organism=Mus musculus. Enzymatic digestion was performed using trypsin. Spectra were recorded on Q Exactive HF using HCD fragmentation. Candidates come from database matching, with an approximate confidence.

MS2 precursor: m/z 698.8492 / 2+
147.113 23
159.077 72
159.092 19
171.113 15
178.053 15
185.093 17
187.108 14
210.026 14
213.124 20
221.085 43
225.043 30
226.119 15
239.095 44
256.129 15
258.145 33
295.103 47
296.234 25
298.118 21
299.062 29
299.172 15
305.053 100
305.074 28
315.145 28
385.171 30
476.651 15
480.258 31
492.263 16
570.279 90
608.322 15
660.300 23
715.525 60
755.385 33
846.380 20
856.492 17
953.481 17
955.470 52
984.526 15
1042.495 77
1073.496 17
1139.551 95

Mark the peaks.
y1+ 147.113, b2+ 159.077, Imm-W 159.092, int. AV 171.113, int. PS 185.093, int. PSA 256.129, b3+ 258.145, int. QW 315.145, int. PSAE 385.171, y3+ 480.258, y9++ 570.279, y4+ 608.322, int. PSAEFQ 660.300, y5+ 755.385, y7+ 955.470, y8+ 1042.495, y9+ 1139.551

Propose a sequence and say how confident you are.
SAVPSAEFQWFK
Probability: 0.99
Close rivals: none close

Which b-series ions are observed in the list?
b2 and b3.

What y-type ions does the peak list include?
y1, y3, y4, y5, y7, y8 and y9.

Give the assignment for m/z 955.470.
Ion y7+ is the peak at m/z 955.470: the last 7 residues (AEFQWFK), charge 1+.

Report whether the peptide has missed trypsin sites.
Count: 0.